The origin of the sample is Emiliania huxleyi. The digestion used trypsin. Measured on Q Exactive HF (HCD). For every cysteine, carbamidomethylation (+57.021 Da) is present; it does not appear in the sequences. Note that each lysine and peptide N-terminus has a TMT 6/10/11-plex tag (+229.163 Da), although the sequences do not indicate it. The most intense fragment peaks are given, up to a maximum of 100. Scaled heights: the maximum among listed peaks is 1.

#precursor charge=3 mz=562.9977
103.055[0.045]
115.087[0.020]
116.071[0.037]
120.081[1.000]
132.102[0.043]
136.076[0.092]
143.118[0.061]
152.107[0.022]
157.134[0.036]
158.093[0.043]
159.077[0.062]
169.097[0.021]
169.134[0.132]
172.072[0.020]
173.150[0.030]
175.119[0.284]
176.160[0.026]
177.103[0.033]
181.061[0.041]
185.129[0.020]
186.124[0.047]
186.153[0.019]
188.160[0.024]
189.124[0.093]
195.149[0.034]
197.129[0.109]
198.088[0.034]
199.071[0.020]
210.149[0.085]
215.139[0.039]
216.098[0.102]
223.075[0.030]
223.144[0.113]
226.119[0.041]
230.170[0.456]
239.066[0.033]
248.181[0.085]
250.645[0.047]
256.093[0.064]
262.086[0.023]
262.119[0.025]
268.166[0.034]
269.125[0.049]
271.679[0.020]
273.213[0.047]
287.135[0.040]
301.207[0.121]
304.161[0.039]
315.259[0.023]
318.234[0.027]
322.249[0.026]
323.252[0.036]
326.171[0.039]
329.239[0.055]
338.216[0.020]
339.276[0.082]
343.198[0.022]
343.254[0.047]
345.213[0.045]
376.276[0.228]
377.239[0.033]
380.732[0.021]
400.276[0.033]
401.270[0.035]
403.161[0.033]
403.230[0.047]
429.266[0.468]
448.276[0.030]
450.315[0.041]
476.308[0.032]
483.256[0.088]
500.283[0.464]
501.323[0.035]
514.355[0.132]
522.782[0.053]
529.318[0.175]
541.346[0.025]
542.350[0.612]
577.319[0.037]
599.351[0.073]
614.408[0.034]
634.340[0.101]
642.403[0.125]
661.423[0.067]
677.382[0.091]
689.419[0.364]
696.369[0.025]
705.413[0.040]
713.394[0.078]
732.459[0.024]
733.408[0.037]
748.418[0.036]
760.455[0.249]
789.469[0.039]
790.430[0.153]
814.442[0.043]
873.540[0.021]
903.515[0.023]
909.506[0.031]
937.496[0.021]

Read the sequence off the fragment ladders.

Precursor m/z = 562.9977, charge = 3+, neutral mass = 1685.971 Da.

Starting from water plus a proton (19.018), the y series reads from the C-terminus:
y1 175.119: +156.101 = R
y2 304.161: +129.042 = E
y3 403.230: +99.069 = V
y4 500.283: +97.053 = P
y5 599.351: +99.068 = V
y6 713.394: +114.043 = N
y7 814.442: +101.048 = T
Last y ion to MH+: 872.54 = a gap (residues unknown)

Series: b; read from: N-terminus; start: a proton (1.007):
b1 301.207: +300.200 = A with the terminal +229.16
b2 429.266: +128.059 = Q
b3 542.350: +113.084 = L/I
b4 689.419: +147.069 = F
b5 760.455: +71.036 = A
b6 873.540: +113.085 = L/I

Peptide matched to the spectrum: AQLFALTNVPVER, computed mass 1685.967 Da. Note that the steps do not separate L from I.

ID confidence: 99%
Annotated peaks: y1+ = 175.119 | y2+ = 304.161 | y3+ = 403.230 | y4+ = 500.283 | y4++ = 250.645 | y5+ = 599.351 | y6+ = 713.394 | y7+ = 814.442 | b1+ = 301.207 | b2+ = 429.266 | b3+ = 542.350 | b4+ = 689.419 | b5+ = 760.455 | b6+ = 873.540 | y1-NH3+ = 158.093 | y2-NH3+ = 287.135 | y4-NH3+ = 483.256 | y6-NH3+ = 696.369 | a1+ = 273.213 | a2+ = 401.270 | a3+ = 514.355 | a4+ = 661.423 | a5+ = 732.459 | int(AL-CO) = 157.134 | int(VP-CO) = 169.134 | int(AL) = 185.129 | int(VP) = 197.129 | int(TN-H2O) = 198.088 | int(LT) = 215.139 | int(TN) = 216.098 | int(PVE) = 326.171 | Imm-F = 120.081 | cleaved tag = 230.170
Apparently also in the isolation window: LGELFNM[+15.9949]G [z=2] - y2+ = 223.075 | b2+ = 400.276 | b3+ = 529.318 | b4+ = 642.403 | b5+ = 789.469 | b6+ = 903.515